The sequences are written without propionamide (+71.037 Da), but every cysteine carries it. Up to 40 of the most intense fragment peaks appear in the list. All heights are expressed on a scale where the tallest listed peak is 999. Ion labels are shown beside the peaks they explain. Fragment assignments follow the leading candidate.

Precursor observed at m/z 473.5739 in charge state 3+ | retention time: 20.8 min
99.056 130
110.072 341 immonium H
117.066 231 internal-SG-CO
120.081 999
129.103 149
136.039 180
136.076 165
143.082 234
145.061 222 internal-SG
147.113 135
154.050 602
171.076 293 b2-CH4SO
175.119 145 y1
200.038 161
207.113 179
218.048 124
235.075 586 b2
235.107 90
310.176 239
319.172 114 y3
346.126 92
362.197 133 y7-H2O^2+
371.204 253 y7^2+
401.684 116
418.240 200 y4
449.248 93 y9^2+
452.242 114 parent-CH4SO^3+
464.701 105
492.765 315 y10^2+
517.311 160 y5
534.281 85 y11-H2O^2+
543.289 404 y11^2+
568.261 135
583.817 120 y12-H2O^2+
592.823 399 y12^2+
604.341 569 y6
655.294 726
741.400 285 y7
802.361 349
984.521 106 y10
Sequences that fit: {"SM[Oxidation]VTSGVHSVVGSR": "99%"}
Formula: C57H99N19O21S; Calculated mass: 1417.6984 Da; Precursor error: +1.1 ppm; Explained intensity: 51%; Bond coverage: 10 of 13; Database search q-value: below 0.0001; Species: Bos taurus; Neutral mass: 1417.700 Da; Order not fixed by the main ion series: S1-M2, G6-V7, G12-S13

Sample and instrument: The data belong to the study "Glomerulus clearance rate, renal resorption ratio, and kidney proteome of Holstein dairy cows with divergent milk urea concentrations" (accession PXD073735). Sample organism: Bos taurus. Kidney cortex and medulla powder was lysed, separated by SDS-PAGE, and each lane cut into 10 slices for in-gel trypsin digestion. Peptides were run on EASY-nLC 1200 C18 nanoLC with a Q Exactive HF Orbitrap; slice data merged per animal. The digestion used trypsin. Which instrument? Q Exactive HF.